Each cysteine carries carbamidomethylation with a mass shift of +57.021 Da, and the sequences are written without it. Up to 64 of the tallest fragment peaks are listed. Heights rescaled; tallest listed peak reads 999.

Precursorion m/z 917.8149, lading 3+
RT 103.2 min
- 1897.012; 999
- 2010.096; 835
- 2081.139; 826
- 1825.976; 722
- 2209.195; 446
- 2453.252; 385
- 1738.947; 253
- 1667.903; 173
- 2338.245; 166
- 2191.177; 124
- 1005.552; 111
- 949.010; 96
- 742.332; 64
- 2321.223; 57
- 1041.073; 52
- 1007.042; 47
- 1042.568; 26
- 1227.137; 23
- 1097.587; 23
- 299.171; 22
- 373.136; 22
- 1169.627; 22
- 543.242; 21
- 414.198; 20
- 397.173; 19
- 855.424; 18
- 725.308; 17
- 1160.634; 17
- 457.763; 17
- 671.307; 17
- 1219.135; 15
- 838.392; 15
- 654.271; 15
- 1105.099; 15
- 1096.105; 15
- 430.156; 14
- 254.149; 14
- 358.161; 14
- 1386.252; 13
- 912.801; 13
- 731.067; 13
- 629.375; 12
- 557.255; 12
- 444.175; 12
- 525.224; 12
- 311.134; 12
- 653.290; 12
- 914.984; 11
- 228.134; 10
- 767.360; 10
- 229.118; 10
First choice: ANIDEQALASAPVIISEDREAQLAAR (prob. 90%)
Modified residues: none
Chemical formula: C116H195N35O42
Cleavages seen: 11 of 25
Residues whose order the peaks leave open: A1-I3, P12-D18, R19-E20, A21-R26
Fragment matches:
629.375: y(6)
457.763: y(8)++
1667.903: y(15)
1738.947: y(16)
1825.976: y(17)
1897.012: y(18)
949.010: y(18)++
2010.096: y(19)
1005.552: y(19)++
2081.139: y(20)
1041.073: y(20)++
2209.195: y(21)
1105.099: y(21)++
2338.245: y(22)
1169.627: y(22)++
2453.252: y(23)
1227.137: y(23)++
299.171: b(3)
414.198: b(4)
543.242: b(5)
671.307: b(6)
742.332: b(7)
855.424: b(8)
2191.177: y(21)-H2O
1096.105: y(21)-H2O++
2321.223: y(22)-NH3
397.173: b(4)-NH3
525.224: b(5)-H2O
653.290: b(6)-H2O
654.271: b(6)-NH3
725.308: b(7)-NH3
838.392: b(8)-NH3
228.134: int(NI)
229.118: int(ID)
358.161: int(IDE)
373.136: int(DEQ)
444.175: int(DEQA)

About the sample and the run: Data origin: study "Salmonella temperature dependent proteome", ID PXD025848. The biological material was derived from Salmonella enterica subsp. enterica serovar Typhimurium str. 14028S. Sample details: strain: 14028s (NCTC 12023); genotype: wild type; material: whole cell lysate; treatment: growth temperature 20 °C; medium: LB medium. The proteins had been digested by trypsin. These spectra were measured on Q Exactive.